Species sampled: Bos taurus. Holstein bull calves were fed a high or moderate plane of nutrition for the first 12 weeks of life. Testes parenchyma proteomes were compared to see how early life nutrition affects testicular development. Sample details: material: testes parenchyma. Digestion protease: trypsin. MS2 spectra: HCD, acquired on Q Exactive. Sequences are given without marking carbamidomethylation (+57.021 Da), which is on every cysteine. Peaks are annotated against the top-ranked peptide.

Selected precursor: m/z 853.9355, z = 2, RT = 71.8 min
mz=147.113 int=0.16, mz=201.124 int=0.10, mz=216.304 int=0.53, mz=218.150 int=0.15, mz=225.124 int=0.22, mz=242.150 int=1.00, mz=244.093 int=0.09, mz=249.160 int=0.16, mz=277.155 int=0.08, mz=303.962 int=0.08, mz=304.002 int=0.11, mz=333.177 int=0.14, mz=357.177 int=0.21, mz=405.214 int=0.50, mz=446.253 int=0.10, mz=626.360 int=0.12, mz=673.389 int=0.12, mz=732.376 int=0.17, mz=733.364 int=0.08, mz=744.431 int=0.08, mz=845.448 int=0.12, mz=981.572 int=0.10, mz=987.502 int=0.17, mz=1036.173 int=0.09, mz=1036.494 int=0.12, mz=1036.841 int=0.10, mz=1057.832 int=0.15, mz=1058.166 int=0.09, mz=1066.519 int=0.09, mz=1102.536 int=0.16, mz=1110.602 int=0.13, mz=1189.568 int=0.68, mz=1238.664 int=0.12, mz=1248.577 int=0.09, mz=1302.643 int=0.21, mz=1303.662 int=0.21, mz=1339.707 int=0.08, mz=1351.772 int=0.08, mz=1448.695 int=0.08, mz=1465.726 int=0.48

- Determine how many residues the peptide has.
  Its length is 15 residues.

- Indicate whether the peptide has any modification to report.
  Nope.

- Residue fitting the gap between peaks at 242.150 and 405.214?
  The two peaks differ by 163.064; this matches tyrosine (Y), residue mass 163.063.

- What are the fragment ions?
  242.150 is b2 | 1189.568 is y11 | 405.214 is b3 | 1465.726 is y13 | 225.124 is b2-NH3 | 1302.643 is y12 | 987.502 is y9 | 147.113 is y1 | 1102.536 is y10 | 249.160 is int(YL-CO) | 218.150 is y2 | 333.177 is y3 | 673.389 is y6 | 201.124 is y2-NH3 | 244.093 is int(NE) | 1448.695 is y13-NH3 | 744.431 is y7 | 733.364 is y13²⁺ | 277.155 is int(YL)

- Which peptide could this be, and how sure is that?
  IQYLSDNEANLLDAK [very high]